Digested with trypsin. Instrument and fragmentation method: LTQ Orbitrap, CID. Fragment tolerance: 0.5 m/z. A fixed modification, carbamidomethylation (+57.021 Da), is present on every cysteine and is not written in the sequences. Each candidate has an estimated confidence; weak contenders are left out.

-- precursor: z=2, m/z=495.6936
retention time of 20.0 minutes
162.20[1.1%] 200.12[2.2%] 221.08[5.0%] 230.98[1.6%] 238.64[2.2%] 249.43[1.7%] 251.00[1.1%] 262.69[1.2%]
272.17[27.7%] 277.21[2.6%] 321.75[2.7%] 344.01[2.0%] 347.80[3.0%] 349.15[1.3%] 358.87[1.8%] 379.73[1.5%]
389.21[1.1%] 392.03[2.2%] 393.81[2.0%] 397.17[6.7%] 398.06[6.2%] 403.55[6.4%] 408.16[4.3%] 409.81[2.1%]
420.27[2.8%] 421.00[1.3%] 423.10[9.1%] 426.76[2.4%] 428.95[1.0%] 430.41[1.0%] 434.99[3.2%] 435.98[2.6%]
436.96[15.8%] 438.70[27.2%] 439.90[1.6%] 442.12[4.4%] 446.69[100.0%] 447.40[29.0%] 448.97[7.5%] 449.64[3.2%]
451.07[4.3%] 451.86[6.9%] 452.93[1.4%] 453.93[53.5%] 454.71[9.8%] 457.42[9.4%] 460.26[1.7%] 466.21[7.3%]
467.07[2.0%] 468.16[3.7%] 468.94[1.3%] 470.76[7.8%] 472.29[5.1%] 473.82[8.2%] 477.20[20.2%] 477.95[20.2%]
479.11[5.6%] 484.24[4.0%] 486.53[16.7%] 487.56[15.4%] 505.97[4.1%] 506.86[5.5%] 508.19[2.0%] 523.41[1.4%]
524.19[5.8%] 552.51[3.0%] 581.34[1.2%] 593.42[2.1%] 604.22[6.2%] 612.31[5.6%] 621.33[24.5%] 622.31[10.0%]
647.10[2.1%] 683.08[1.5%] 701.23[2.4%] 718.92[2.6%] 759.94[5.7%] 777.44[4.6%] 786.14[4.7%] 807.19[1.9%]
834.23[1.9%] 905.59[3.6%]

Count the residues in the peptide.
7 residues long.

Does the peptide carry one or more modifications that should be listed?
Yes, it has phosphorylation on S3 and phosphorylation on S5.

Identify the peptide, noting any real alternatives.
{"DRS[+79.9663]LS[+79.9663]PR": "very likely"}

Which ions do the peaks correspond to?
272.17,y2+ or b2+
453.93,b4-H3PO4+ or y4-H3PO4+
621.33,y5-H3PO4+ or b5-H3PO4+
446.69,p-H3PO4++
486.53,p-H2O++